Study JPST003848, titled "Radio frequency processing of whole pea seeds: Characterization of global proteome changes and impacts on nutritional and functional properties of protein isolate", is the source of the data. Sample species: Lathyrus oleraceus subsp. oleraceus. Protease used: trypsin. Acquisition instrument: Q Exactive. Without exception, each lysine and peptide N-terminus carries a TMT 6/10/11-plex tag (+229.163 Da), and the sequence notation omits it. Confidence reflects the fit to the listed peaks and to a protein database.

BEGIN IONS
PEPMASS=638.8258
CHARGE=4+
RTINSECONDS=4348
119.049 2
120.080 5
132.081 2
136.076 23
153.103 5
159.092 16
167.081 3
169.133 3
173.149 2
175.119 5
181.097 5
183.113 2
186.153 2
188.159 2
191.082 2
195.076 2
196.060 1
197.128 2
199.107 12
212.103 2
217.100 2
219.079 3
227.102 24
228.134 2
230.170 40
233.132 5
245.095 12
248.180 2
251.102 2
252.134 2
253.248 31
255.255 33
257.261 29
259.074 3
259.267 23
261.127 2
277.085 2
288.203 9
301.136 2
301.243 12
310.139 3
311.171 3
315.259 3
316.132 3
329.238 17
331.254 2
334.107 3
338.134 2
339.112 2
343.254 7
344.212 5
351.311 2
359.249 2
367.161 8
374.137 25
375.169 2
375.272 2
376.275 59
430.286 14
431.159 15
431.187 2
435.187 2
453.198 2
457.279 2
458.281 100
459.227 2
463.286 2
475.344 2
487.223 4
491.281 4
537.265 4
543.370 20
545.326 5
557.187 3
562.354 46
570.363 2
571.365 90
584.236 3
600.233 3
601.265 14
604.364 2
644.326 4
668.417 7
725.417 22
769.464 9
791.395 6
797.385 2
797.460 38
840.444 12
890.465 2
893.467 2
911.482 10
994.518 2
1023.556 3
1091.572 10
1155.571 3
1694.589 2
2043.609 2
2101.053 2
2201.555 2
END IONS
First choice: VEIPEPEM[Oxidation]INPM[Oxidation]ADYWK, 99%
Modified residues: oxidation on M8 and oxidation on M12 | Formula: C110[13C]8H180N22[15N]2O34S2 | Calculated monoisotopic mass: 2551.2744 Da | Error: -0.1 ppm | Bonds covered: 12 of 16 | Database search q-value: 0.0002 | Protein: Oil body-associated protein 2A (KIW84_015179, A0A9D5BQ22) | Residues: 208-224 | Protein's organism: Pisum sativum | Neutral mass: 2551.274 Da | Residues the ladder does not order: P6-E7, M8-N10, P11-M12
Fragment ions: 458.281: b2, 571.365: b3, 376.275: y1, 562.354: y2, 230.170: whole tag, 797.460: b5, 374.137: int(PEM[Oxidation]), 227.102: int(PE), 136.076: imm(Y), 725.417: y3, 543.370: a3, 329.238: b1, 159.092: imm(W), 431.159: int(PM[Oxidation]AD), 430.286: a2, 601.265: int(PEM[Oxidation]IN), 840.444: y4, 245.095: int(PM[Oxidation]), 199.107: int(PE-28), 301.243: a1, 1091.572: y7-64, 911.482: y5, 769.464: a5, 668.417: b4, 545.326: y2-17, 233.132: int(M[Oxidation]I-28), 487.223: int(PEM[Oxidation]I), 316.132: int(PM[Oxidation]A), 1155.571: y7, 334.107: int(M[Oxidation]AD), 1023.556: b7, 259.074: int(EM[Oxidation]-18), 600.233: int(PEPEM[Oxidation]), 219.079: int(M[Oxidation]A), 453.198: int(PEPE), 375.169: int(M[Oxidation]IN), 277.085: int(EM[Oxidation]), 212.103: int(NP), 261.127: int(M[Oxidation]I), 228.134: int(IN), 893.467: y5-18, 359.249: y1-17, 994.518: y6-64, 217.100: int(PM[Oxidation]-28)